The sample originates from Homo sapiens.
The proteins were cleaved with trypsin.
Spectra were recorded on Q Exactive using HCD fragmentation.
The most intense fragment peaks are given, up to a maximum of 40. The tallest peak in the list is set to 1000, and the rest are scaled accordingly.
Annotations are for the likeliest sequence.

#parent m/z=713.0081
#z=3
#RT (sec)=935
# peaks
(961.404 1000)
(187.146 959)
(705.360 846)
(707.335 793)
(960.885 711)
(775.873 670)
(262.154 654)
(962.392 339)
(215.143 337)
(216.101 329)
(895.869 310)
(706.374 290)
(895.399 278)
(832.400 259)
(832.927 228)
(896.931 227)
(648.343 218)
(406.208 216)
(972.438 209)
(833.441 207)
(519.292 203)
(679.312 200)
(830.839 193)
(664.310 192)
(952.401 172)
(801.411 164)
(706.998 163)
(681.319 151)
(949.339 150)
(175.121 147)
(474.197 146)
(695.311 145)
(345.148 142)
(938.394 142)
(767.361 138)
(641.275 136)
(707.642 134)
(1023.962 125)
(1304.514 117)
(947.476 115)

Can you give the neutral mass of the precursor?
2136.002 Da = 3 × (m/z − 1.00728).

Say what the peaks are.
175.121	y1
216.101	b2
345.148	b3
406.208	y4
519.292	y5
648.343	y6
705.360	y7
706.998	parent-H2O 3+
707.335	y13 2+
767.361	y14-NH3 2+
775.873	y14 2+
832.400	y15 2+
833.441	y8
896.931	y16 2+
947.476	y9
1304.514	b11

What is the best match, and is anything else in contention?
TNEEIHSESYNKGEISSGR
Estimated probability: 0.99

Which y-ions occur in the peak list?
y1, y4, y5, y6, y7, y8, y9, y13, y14, y15 and y16.

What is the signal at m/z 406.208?
It is y4 at m/z 406.208: the last 4 residues (SSGR), charge 1+.